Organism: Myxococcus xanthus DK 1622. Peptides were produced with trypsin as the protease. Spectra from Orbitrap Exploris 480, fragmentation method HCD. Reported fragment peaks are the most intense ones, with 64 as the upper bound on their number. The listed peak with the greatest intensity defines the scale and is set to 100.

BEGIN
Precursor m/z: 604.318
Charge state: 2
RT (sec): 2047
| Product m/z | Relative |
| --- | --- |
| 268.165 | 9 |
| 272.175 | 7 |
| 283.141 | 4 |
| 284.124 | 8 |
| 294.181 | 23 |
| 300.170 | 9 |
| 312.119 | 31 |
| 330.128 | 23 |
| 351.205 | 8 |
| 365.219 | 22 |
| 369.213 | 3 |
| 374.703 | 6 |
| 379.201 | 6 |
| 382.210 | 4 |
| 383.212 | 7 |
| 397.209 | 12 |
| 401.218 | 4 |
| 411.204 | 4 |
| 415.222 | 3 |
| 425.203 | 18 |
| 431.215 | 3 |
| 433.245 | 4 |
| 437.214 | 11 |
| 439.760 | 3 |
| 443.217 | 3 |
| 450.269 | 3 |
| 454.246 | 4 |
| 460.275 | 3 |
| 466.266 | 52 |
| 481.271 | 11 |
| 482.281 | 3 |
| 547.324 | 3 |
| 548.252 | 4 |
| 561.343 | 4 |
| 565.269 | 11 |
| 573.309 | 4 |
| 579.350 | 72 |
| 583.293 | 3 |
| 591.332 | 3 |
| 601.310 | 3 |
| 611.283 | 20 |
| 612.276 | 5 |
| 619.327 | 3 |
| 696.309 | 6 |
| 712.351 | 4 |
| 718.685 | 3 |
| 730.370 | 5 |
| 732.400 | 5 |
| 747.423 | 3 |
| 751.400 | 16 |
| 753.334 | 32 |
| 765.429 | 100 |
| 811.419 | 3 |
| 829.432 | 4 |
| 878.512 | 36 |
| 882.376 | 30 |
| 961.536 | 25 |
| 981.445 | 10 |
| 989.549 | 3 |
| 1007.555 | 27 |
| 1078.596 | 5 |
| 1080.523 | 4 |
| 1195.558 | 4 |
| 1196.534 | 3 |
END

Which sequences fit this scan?
EAELWLTAFK
ID confidence: fairly high, 90%
Also possible: none

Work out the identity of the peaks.
272.175  int. LW-CO
294.181  y2
300.170  int. LW
312.119  b3-H2O
330.128  b3
365.219  y3
374.703  y6-NH3^2
401.218  int. WLT
415.222  a4
425.203  b4-H2O
433.245  int. LTAF
439.760  y7^2
443.217  b4
466.266  y4
561.343  y5-H2O
579.350  y5
611.283  b5-H2O
747.423  y6-H2O
765.429  y6
878.512  y7
989.549  y8-H2O
1007.555  y8
1078.596  y9
Probably mixed in: GLETTLDVVEGMQFDR (3+), giving y3 437.214, y4 565.269, y5 696.309, y6 753.334, b8 829.432, y7 882.376, y8 981.445